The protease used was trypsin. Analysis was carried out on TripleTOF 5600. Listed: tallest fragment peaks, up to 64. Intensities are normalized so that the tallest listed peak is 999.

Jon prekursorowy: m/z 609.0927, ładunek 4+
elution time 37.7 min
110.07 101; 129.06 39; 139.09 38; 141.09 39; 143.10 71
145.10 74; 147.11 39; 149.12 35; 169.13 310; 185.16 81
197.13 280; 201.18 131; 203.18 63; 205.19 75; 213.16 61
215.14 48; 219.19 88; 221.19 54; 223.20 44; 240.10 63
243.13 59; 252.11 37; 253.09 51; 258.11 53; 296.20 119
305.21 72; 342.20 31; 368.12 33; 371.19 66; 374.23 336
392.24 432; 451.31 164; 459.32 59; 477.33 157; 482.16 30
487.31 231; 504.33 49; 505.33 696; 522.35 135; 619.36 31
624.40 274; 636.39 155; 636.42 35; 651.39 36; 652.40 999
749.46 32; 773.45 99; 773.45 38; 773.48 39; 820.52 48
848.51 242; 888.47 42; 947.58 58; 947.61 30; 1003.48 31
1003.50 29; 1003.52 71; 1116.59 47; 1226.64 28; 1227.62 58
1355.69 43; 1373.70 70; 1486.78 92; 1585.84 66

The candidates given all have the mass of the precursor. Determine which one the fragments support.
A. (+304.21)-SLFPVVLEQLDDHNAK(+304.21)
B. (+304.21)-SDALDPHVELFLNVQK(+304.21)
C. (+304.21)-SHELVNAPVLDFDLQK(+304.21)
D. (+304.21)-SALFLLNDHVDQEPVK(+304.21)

The answer is A, (+304.21)-SLFPVVLEQLDDHNAK(+304.21).

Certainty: confident, 99%
Peak assignments:
| m/z | ion |
|---|---|
| 110.07 | imm H |
| 169.13 | internal PV-CO |
| 185.16 | internal VL-CO |
| 197.13 | internal PV |
| 213.16 | internal VL |
| 215.14 | internal LE-CO |
| 240.10 | internal EQ-H2O |
| 243.13 | internal LE |
| 252.11 | internal HN |
| 253.09 | internal DH |
| 258.11 | internal EQ |
| 296.20 | internal PVV |
| 305.21 | cleaved tag |
| 342.20 | internal VLE |
| 368.12 | internal DDH |
| 371.19 | internal LEQ |
| 392.24 | b1 |
| 451.31 | y1 |
| 477.33 | a2 |
| 482.16 | internal DDHN |
| 487.31 | b2-H2O |
| 505.33 | b2 |
| 522.35 | y2 |
| 619.36 | y3-NH3 |
| 624.40 | a3 |
| 636.39 | y3 |
| 652.40 | b3 |
| 749.46 | b4 |
| 773.45 | y4 |
| 820.52 | a5 |
| 848.51 | b5 |
| 888.47 | y5 |
| 947.58 | b6 |
| 1003.52 | y6 |
| 1116.59 | y7 |
| 1226.64 | y8-H2O |
| 1227.62 | y8-NH3 |
| 1355.69 | y9-H2O |
| 1373.70 | y9 |
| 1486.78 | y10 |
| 1585.84 | y11 |